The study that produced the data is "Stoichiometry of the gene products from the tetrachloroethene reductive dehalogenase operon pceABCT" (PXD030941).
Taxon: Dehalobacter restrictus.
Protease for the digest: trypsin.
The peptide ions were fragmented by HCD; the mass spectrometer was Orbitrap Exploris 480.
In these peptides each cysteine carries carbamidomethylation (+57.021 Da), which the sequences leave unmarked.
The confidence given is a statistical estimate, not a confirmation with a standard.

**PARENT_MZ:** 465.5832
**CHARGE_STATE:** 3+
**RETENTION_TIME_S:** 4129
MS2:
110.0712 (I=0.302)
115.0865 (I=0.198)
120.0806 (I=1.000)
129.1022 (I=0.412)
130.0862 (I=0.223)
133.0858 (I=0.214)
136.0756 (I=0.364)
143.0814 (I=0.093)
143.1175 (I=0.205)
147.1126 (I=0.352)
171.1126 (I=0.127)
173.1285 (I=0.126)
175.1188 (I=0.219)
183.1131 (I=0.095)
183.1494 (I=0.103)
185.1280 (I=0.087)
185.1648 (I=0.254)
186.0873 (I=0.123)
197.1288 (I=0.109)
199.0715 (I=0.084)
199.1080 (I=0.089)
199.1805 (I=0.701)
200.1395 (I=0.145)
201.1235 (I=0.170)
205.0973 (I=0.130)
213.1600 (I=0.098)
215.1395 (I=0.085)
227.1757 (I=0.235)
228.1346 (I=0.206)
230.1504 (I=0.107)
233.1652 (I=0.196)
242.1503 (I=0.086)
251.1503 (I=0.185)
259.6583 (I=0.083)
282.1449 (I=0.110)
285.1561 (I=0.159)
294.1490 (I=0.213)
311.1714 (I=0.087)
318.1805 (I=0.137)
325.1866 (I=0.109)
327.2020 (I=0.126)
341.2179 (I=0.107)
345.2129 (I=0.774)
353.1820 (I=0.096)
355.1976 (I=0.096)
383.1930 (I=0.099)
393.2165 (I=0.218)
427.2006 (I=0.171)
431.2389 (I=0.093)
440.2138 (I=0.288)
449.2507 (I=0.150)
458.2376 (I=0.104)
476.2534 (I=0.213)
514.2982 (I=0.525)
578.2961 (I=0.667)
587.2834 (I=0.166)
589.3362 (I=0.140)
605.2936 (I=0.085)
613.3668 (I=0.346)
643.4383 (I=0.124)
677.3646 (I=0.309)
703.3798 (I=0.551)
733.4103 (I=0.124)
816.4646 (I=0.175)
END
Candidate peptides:
1. ESALGFLVGQVM[+15.9949]K (0.99)
Modified residues: oxidation on M12 | Monoisotopic mass: 1393.7275 Da | Precursor error: +0.2 ppm | Matched intensity: 40% | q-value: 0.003 | Species: Dehalobacter restrictus | Observed mass: 1393.728 Da
Interpreted peaks: 120.0806 imm. F; 129.1022 y1-H2O; 130.0862 y1-NH3; 147.1126 y1; 199.0715 b2-H2O; 230.1504 y2-CH4SO; 242.1503 internal-ALG; 285.1561 internal-VGQ; 294.1490 y2; 318.1805 internal-LGF; 383.1930 b4-H2O; 393.2165 y3; 440.2138 b5-H2O; 514.2982 y5-CH4SO; 578.2961 y5; 587.2834 b6-H2O; 605.2936 b6; 613.3668 y6-CH4SO; 677.3646 y6